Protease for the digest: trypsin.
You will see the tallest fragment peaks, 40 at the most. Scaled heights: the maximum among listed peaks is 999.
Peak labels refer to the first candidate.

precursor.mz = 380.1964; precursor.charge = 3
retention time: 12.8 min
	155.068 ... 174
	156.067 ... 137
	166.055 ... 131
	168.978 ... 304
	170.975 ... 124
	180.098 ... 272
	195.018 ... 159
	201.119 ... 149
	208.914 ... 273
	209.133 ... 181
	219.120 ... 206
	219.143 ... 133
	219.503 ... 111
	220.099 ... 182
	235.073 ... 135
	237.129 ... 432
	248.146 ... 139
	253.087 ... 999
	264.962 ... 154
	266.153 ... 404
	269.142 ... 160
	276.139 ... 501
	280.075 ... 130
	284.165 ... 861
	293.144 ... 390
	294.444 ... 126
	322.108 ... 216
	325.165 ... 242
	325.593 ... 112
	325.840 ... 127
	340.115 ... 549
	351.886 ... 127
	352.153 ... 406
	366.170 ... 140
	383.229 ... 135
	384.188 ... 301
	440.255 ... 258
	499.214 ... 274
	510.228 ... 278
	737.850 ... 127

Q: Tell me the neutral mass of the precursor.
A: Neutral mass: 1137.567 Da; formula: (m/z − 1.00728) × 3.

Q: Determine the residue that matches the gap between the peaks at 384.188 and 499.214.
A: The distance between the peaks is 115.026, which fits the residue mass of aspartate (D), 115.027.

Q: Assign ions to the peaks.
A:
| m/z | ion |
|---|---|
| 284.165 | y2 +HK |
| 383.229 | y3 +V |
| 440.255 | y4 +G |
| 384.188 | b3 +FVH |
| 499.214 | b4 +D |
| 266.153 | y2-H2O |
| 366.170 | b3-H2O |
| 219.143 | a2 |

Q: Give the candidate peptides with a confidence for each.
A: FVHDSIGVHK
Estimated confidence: 0.99